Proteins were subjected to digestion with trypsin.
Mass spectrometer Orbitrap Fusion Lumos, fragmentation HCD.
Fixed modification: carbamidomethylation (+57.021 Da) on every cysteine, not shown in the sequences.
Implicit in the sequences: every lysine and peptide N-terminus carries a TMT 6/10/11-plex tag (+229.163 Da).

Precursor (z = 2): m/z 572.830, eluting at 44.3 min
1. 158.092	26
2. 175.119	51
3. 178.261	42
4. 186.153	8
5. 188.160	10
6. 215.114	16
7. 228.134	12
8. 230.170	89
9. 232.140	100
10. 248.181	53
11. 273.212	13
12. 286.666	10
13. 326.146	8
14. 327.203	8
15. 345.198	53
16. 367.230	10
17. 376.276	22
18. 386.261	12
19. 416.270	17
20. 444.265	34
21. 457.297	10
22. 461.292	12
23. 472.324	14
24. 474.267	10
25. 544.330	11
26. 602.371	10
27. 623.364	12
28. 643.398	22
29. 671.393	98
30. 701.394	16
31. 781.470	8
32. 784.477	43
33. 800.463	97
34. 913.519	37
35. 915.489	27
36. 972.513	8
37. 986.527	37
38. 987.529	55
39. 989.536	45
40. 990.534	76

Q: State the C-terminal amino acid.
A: Arginine (R)

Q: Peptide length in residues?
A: 8 residues.

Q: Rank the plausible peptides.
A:
- DVQVLEGR, probability 99%

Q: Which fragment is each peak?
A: 158.092 = y1-NH3, 175.119 = y1, 215.114 = y2-NH3, 228.134 = VQ internal, 230.170 = tag ion, 232.140 = y2, 327.203 = VQV internal, 345.198 = b1, 416.270 = a2, 444.265 = b2, 474.267 = y4, 544.330 = a3, 643.398 = a4, 671.393 = b4, 701.394 = y6, 784.477 = b5, 800.463 = y7, 913.519 = b6